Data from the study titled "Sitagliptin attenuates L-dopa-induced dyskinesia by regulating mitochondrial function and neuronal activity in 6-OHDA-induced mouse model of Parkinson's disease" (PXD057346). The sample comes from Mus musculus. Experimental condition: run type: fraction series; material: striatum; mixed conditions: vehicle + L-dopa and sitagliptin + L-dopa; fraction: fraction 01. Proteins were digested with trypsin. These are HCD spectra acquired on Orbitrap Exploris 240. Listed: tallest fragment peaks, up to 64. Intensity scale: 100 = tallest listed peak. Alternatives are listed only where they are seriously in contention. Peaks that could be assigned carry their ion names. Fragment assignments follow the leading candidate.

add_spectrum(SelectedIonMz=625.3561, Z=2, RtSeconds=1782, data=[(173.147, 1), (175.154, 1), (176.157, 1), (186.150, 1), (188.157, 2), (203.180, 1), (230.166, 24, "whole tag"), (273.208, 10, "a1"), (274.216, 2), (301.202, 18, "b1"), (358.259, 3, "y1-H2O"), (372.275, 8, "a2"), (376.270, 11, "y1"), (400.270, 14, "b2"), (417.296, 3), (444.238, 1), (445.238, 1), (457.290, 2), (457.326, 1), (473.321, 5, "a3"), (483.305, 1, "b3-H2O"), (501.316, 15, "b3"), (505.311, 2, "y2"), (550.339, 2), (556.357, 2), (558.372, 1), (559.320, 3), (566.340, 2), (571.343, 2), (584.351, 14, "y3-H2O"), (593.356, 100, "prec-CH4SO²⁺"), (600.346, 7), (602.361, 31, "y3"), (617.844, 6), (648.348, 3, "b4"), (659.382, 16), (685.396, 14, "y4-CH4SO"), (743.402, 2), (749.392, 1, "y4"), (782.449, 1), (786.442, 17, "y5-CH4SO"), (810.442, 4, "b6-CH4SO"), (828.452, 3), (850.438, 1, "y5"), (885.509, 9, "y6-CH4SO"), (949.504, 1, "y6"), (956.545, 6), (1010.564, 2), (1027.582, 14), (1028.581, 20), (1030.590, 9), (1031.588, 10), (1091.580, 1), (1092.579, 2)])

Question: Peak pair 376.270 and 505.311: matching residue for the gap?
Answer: The observed gap, 129.041, agrees with the residue mass of glutamate (E), 129.043.

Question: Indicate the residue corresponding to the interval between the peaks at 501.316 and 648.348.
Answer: The match is methionine (M) with oxidation: gap 147.032, residue mass 147.035.

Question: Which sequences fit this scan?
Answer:
#1 [TMT6plex]-AVTM[Oxidation]PEK[TMT6plex] [0.99]

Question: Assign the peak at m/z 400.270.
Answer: The annotation at m/z 400.270 is b2, which stands for the first 2 residues (AV), charge 1+.

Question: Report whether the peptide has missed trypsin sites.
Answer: Count: 0.

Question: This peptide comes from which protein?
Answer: F-box only protein 7 (Fbxo7, Q3U7U3), residues 221 to 227.

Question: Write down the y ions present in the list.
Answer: y1, y2, y3, y4, y5 and y6.